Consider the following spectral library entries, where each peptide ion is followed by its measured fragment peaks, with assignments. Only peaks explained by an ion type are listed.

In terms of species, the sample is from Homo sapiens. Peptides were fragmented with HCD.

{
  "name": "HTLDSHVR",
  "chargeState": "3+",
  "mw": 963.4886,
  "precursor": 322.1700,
  "peak_list": [[110.071,100,"imm H"],[158.092,3,"y1-NH3"],[175.118,22,"y1"],[187.143,30,"int. TL-CO"],[197.102,3,"int. SH-CO"],[197.127,10,"int. TL-H2O"],[206.126,40,"y3^2+"],[207.086,3,"int. SH-H2O"],[211.117,3,"a2"],[215.137,4,"int. TL"],[225.097,11,"int. SH"],[229.117,1,"int. LD"],[237.133,1,"int. HV"],[239.112,20,"b2"],[240.636,7,"y4-H2O^2+"],[249.641,45,"y4^2+"],[257.161,4,"y2-NH3"],[274.186,55,"y2"],[307.155,4,"y5^2+"],[316.165,20,"p-H2O^3+"],[324.165,1,"int. SHV"],[334.185,2,"b3-H2O"],[340.121,1,"int. DSH"],[352.195,4,"b3"],[354.691,1,"y6-H2O^2+"],[363.698,3,"y6^2+"],[394.219,2,"y3-NH3"],[411.244,17,"y3"],[414.220,3,"y7^2+"],[449.211,17,"b4-H2O"],[467.222,15,"b4"],[480.263,5,"y4-H2O"],[498.276,20,"y4"],[536.245,7,"b5-H2O"],[554.253,4,"b5"],[595.292,6,"y5-H2O"],[596.280,5,"y5-NH3"],[613.301,39,"y5"],[726.384,4,"y6"]]
}
How sure: near certain

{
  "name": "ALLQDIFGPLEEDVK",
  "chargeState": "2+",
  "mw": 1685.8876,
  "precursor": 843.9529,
  "peak_list": [[120.081,7,"imm F"],[130.087,3,"y1-NH3"],[147.113,7,"y1"],[157.134,23,"a2"],[185.129,47,"b2"],[227.176,3,"int. LL"],[229.119,3,"int. DI"],[242.150,28,"int. LQ"],[244.093,17,"int. QD"],[246.182,13,"y2"],[298.213,21,"b3"],[340.187,5,"int. PLE"],[355.235,4,"int. LLQ"],[357.177,51,"int. LQD"],[361.208,8,"y3"],[397.208,4,"int. GPLE"],[426.274,4,"b4"],[469.231,4,"int. PLEE"],[470.263,9,"int. LLQD"],[472.241,3,"y4-H2O"],[490.252,18,"y4"],[504.246,4,"int. QDIF"],[523.289,7,"b5-H2O"],[524.275,7,"b5-NH3"],[541.300,22,"b5"],[584.257,11,"int. PLEED"],[619.293,14,"y5"],[626.391,5,"a6"],[654.384,6,"b6"],[686.344,7,"y12-H2O^2+"],[829.431,38,"y7"],[868.444,4,"y8-H2O"],[886.453,90,"y8"],[1015.512,4,"y9-H2O"],[1033.522,100,"y9"],[1146.606,25,"y10"],[1261.634,43,"y11"],[1372.669,13,"y12-NH3"],[1389.692,11,"y12"],[1502.777,4,"y13"]]
}
How sure: near certain

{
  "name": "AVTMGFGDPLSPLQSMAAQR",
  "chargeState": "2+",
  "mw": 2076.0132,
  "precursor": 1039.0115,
  "peak_list": [[143.118,3,"a2"],[171.113,6,"b2"],[175.119,6,"y1"],[177.102,2,"int. GF-CO"],[183.149,6,"int. PL-CO"],[205.099,6,"int. GF"],[211.144,4,"int. PL"],[254.149,9,"b3-H2O"],[262.117,2,"int. GFG"],[272.159,19,"b3"],[290.116,2,"int. TMG"],[298.174,3,"int. PLS"],[303.176,5,"y2"],[374.214,9,"y3"],[377.145,8,"int. GFGD"],[385.189,3,"b4-H2O"],[432.227,3,"a5"],[442.211,5,"b5-H2O"],[445.249,7,"y4"],[460.220,6,"b5"],[576.291,5,"y5"],[579.299,3,"a6"],[589.282,5,"b6-H2O"],[607.291,3,"b6"],[646.300,2,"b7-H2O"],[649.845,7,"y12^2+"],[663.322,15,"y6"],[761.327,5,"b8-H2O"],[779.338,7,"b8"],[791.381,7,"y7"],[904.466,2,"y8"],[1001.517,57,"y9"],[1076.503,3,"b11"],[1088.551,34,"y10"],[1298.686,100,"y12"],[1413.719,9,"y13"],[1470.730,28,"y14"],[1617.800,7,"y15"],[1674.831,15,"y16"]]
}
How sure: near certain

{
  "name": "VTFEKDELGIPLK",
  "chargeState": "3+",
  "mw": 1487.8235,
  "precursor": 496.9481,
  "peak_list": [[120.081,47,"imm F"],[129.102,62,"y1-H2O"],[130.086,25,"y1-NH3"],[147.112,55,"y1"],[173.128,85,"a2"],[183.112,6,"b2-H2O"],[183.149,19,"int. IP-CO"],[201.123,39,"b2"],[211.143,16,"int. IP"],[221.128,24,"int. TF-CO"],[231.112,5,"int. TF-H2O"],[249.122,27,"int. TF"],[260.196,15,"y2"],[277.118,8,"int. FE"],[339.238,4,"y3-H2O"],[357.248,100,"y3"],[506.805,18,"y9^2+"],[520.239,4,"int. FEKD"],[527.355,19,"y5"],[562.318,5,"y10-H2O^2+"],[562.820,7,"y10-H2O^2+ isotope"],[571.322,5,"y10^2+"],[640.437,7,"y6"],[644.858,24,"y11^2+"],[686.866,4,"y12-NH3^2+"],[695.383,28,"y12^2+"],[769.474,6,"y7"],[884.505,17,"y8"],[1012.598,12,"y9"]]
}
How sure: near certain

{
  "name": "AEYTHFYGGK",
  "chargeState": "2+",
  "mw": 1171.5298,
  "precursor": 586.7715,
  "peak_list": [[84.045,5,"imm E-H2O"],[84.081,53,"imm K-NH3"],[101.107,6,"imm K"],[102.055,10,"imm E"],[110.071,17,"imm H"],[120.081,21,"imm F"],[129.102,100,"y1-H2O"],[130.086,11,"y1-NH3"],[136.075,38,"imm Y"],[147.112,17,"y1"],[173.092,30,"a2"],[201.086,24,"b2"],[204.134,7,"y2"],[237.123,3,"int. YT-CO"],[239.114,3,"int. TH"],[261.155,18,"y3"],[265.117,6,"int. YT"],[293.111,3,"int. EY"],[354.675,9,"y6^2+"],[386.182,3,"int. THF"],[405.200,8,"y7^2+"],[424.217,12,"y4"],[486.730,12,"y8^2+"],[542.246,6,"y9-H2O^2+"],[551.255,4,"y9^2+"],[571.286,14,"y5"],[708.345,14,"y6"],[809.390,12,"y7"],[972.456,11,"y8"]]
}
How sure: near certain